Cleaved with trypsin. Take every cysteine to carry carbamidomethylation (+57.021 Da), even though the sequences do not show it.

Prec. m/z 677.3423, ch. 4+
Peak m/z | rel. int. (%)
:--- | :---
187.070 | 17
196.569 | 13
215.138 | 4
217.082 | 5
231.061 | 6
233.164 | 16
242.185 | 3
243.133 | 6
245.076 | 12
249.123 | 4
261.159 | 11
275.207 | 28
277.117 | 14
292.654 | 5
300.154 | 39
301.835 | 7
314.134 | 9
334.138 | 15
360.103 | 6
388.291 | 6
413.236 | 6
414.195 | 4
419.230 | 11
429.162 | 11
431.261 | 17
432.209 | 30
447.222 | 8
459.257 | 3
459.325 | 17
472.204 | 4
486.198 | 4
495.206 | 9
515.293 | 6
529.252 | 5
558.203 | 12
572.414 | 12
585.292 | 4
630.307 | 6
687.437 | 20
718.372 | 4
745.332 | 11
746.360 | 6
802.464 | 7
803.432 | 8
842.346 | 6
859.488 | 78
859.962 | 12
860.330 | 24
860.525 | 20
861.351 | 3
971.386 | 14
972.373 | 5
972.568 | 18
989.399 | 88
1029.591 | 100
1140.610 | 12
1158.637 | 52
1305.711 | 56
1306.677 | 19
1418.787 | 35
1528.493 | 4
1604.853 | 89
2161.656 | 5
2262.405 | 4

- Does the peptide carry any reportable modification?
  No, none.

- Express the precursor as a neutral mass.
  Multiplying (m/z − 1.00728) by 4 gives a neutral mass of 2705.340 Da.

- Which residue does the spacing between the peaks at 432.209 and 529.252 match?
  With a residue mass of 97.053, proline (P) matches the gap of 97.043.

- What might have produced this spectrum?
  SKTDPTDDELGELFEGIGDDIAIKK
Confidence in the match: confident

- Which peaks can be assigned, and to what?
  275.21 is y2 +KK | 388.29 is y3 +I | 459.33 is y4 +A | 572.41 is y5 +I | 687.44 is y6 +D | 802.46 is y7 +D | 859.49 is y8 +G | 972.57 is y9 +I | 1029.59 is y10 +G | 515.29 is y10++ | 1158.64 is y11 +E | 1305.71 is y12 +F | 1418.79 is y13 +L | 1604.85 is y15 +GE | 432.21 is b4 | 529.25 is b5 +P | 630.31 is b6 +T | 745.33 is b7 +D | 989.40 is b9 +DE | 495.21 is b9++ | 1140.61 is y11-H2O | 300.15 is b3-NH3 | 414.20 is b4-H2O | 842.35 is b8-H2O | 971.39 is b9-H2O | 972.37 is b9-NH3 | 486.20 is b9-H2O++ | 187.07 is GE internal | 215.14 is EL-CO internal | 217.08 is TD internal | 231.06 is DD internal | 233.16 is LF-CO internal | 242.19 is IK internal | 243.13 is EL internal | 245.08 is DE internal | 249.12 is FE-CO internal | 261.16 is LF internal | 277.12 is FE internal | 314.13 is TDP internal | 334.14 is FEG internal | 360.10 is DDE internal | 413.24 is LGEL internal | 429.16 is DPTD internal | 447.22 is GELF internal | 558.20 is PTDDE internal

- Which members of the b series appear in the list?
  b4, b5, b6, b7 and b9.

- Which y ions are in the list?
  y2, y3, y4, y5, y6, y7, y8, y9, y10, y11, y12, y13 and y15.

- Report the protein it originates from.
  Maintenance of telomere capping protein 1 (SMACR_00555, A0A8S9A306), residues 69 to 93.

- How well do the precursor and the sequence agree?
  Theoretical m/z 677.3394; mass error +4.3 ppm.